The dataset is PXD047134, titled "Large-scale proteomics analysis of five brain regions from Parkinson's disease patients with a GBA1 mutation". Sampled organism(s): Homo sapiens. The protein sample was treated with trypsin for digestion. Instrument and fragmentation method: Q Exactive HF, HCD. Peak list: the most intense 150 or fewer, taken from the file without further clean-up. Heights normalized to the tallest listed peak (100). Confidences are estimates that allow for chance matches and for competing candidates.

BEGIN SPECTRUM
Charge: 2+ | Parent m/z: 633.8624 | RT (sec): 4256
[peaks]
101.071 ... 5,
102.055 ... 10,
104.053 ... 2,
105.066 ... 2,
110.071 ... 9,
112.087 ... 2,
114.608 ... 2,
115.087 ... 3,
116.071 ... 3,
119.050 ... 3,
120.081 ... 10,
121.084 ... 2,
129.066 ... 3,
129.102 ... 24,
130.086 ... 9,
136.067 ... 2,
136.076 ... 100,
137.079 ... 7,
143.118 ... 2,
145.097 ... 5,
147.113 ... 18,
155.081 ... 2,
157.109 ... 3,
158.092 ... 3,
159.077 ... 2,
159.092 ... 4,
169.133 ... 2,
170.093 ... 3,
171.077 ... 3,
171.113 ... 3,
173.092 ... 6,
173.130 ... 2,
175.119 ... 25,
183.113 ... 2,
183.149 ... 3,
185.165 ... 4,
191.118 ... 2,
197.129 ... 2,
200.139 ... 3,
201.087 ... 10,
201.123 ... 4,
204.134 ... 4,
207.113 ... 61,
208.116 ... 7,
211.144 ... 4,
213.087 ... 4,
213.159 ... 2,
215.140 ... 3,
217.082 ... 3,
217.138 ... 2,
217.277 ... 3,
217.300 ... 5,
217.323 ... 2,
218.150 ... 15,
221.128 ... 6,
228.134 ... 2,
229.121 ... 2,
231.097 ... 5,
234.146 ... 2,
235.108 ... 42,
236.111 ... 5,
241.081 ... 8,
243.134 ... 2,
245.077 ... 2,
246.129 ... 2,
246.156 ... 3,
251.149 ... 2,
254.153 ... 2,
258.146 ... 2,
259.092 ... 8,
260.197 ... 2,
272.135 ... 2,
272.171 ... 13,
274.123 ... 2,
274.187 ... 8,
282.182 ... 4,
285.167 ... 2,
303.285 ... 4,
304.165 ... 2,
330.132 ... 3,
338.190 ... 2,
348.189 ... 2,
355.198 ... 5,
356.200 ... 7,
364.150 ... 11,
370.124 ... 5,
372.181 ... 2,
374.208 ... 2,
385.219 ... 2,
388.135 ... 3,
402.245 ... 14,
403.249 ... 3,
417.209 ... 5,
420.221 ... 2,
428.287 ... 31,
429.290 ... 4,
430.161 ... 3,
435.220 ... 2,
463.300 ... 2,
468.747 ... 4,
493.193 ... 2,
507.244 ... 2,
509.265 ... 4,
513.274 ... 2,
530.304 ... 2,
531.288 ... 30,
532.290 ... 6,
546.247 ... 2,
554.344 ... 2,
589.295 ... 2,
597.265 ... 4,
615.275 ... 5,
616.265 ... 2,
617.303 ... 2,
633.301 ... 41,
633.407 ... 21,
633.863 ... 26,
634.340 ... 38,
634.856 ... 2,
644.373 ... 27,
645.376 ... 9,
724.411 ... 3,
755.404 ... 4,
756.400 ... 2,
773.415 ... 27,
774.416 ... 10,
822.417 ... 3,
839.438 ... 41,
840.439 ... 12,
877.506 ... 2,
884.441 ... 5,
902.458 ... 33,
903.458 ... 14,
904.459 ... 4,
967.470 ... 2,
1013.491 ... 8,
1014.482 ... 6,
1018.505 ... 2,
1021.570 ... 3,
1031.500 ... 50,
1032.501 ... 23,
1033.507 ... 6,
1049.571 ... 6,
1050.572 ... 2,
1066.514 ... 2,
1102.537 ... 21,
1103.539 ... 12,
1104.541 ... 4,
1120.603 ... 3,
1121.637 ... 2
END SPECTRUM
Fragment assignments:
ion	m/z
y(1)+ +K	147.113
y(2)+ +A	218.150
y(4)+ +PL	428.287
b(2)+ +RQ	285.167
b(7)+	724.411
b(8)+ +D	839.438
b(8)++	420.221
b(9)++ +P	468.747
b(10)+ +L	1049.571
b(11)+ +A	1120.603
y(1)-H2O+	129.102
y(1)-NH3+	130.086
y(2)-H2O+	200.139
y(2)-NH3+	201.123
b(8)-NH3+	822.417
parent++	633.863
imm. Q	101.071
imm. R-NH3	112.087
y(4)+ iso1	429.290
b(8)+ iso1	840.439
b(10)+ iso1	1050.572
Putative IDs:
#1 RQPAASLDPLAK, probability 90%
Modified residues: none; Formula: C55H95N17O17; Precursor error: +0.8 ppm; Backbone bonds with an ion: 6 of 11; Order not shown by the fragments: R1-Q2, P3-L7
Probable co-eluting peptide: YAEEELEQVR/2 at m/z 633.30, with y(1)+ 175.119, b(2)+ 235.108, y(2)+ 274.187, b(3)+ 364.150, y(3)+ 402.245, b(4)+ 493.193, y(4)+ 531.288, y(5)+ 644.373, y(6)+ 773.415, y(7)+ 902.458, y(8)+ 1031.500, y(9)+ 1102.537